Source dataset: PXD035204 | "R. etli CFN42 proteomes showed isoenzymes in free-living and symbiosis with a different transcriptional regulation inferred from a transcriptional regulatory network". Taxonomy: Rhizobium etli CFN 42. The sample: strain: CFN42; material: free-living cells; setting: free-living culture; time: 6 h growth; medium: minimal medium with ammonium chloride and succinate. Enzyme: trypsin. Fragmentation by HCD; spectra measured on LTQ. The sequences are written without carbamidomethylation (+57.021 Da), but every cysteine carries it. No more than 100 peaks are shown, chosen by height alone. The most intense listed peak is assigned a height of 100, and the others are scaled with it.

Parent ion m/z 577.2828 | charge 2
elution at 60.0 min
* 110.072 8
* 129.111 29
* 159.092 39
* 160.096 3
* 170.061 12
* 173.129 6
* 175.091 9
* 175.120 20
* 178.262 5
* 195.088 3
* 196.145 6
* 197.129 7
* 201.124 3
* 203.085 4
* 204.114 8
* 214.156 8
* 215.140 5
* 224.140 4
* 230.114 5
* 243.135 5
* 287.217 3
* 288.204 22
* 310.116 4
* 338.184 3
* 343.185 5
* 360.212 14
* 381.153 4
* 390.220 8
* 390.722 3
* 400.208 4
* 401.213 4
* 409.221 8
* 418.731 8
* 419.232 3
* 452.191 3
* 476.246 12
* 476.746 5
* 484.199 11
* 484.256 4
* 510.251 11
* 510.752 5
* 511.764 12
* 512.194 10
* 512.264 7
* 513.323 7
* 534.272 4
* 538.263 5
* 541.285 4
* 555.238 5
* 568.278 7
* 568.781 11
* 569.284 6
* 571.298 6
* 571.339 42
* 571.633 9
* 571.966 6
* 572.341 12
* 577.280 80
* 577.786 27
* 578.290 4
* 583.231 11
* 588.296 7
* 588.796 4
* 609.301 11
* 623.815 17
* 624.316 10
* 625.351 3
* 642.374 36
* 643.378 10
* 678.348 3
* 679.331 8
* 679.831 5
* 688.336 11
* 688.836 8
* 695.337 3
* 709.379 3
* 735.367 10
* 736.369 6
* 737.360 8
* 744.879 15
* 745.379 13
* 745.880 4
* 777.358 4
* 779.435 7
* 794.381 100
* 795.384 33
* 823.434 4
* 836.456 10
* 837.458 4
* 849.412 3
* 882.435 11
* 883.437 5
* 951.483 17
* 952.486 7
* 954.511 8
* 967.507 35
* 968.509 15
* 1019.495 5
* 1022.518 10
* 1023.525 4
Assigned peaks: 577.28 (precursor++), 571.34 (y4), 159.09 (imm W), 642.37 (y5), 577.79 (precursor++ 13C), 175.12 (y1), 951.48 (y8), 572.34 (y4 13C), 476.25 (y8++), 511.76 (y9++), 484.20 (a5), 583.23 (b6), 512.19 (b5), 1022.52 (y9), 643.38 (y5 13C), 836.46 (y7), 175.09 (a2), 390.22 (y6++), 110.07 (imm H), 418.73 (y7++), 568.28 (precursor-H2O++), 779.44 (y6), 512.26 (y9++ 13C), 952.49 (y8 13C), 555.24 (a6), 476.75 (y8++ 13C), 203.09 (b2), 837.46 (y7 13C), 381.15 (int(ADGH)), 578.29 (precursor++ 13C2), 1023.53 (y9 13C), 310.12 (int(DGH)), 625.35 (y5-NH3), 419.23 (y7++ 13C), 390.72 (y6++ 13C), 160.10 (imm W 13C)
Call: MADGHAPIWR [high]
Modified residues: none
Calculated mass: 1152.5498 Da
Share of listed intensity explained: 43%
Cleavages seen: 7 of 9
Precursor neutral mass: 1152.551 Da
Order taken from the database: P7-W9